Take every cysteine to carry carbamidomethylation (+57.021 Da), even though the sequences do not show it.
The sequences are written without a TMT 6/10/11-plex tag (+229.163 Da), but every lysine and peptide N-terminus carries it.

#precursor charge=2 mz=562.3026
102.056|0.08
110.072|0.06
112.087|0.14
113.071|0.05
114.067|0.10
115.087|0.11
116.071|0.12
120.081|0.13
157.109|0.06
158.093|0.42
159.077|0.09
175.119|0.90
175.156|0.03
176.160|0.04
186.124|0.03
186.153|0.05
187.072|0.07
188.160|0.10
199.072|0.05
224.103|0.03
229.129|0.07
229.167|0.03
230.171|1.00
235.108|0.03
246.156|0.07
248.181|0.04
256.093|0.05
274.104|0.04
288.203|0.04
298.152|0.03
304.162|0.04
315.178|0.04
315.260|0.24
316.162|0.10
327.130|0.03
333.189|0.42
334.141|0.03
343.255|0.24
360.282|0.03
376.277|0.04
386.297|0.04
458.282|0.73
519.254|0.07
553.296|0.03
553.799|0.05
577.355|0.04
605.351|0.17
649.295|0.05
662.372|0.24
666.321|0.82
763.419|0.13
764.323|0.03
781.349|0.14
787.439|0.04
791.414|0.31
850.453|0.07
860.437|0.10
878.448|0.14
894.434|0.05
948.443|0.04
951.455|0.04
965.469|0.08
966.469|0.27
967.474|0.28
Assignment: IDFGESAR
Confidence in the match: 99%
Mods: only the fixed ones
Mass error: +3.0 ppm
Share of listed intensity explained: 79%
Backbone bonds with an ion: 7 of 7
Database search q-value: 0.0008
Protein match: Guanine nucleotide-binding protein G(i) subunit alpha-3 (Gnai3, Q9DC51)
Observed mass: 1122.591 Da
Order taken from the database: none
Marked peaks: immonium E = 102.056, immonium R-NH3 = 112.087, immonium F = 120.081, y1-H2O = 157.109, y1-NH3 = 158.093, internal SA = 159.077, y1 = 175.119, internal GE = 187.072, y2-NH3 = 229.129, intact tag = 230.171, y2 = 246.156, internal GES-H2O = 256.093, internal GES = 274.104, y3-H2O = 315.178, a1 = 315.260, y3-NH3 = 316.162, y3 = 333.189, internal FGE = 334.141, b1 = 343.255, b2 = 458.282, y5 = 519.254, p-H2O^2+ = 553.296, a3 = 577.355, b3 = 605.351, y6-NH3 = 649.295, b4 = 662.372, y6 = 666.321, a5 = 763.419, y7-NH3 = 764.323, y7 = 781.349, b5 = 791.414, a6 = 850.453, b6-H2O = 860.437, b6 = 878.448

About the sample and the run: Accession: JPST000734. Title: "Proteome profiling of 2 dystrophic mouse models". The origin of the sample is Mus musculus. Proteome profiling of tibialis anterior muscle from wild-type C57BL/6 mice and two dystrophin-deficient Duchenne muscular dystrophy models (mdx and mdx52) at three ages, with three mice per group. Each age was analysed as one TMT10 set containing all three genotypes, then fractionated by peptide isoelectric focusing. Sample conditions: strain: C57BL/6 background; material: tibialis anterior muscle; health: mixed: healthy and Duchenne muscular dystrophy models; multiplexed genotypes: wild type, mdx, mdx52 (3 mice each); fraction: IEF fraction 33. The sample was digested using trypsin. Acquisition: HCD on Q Exactive.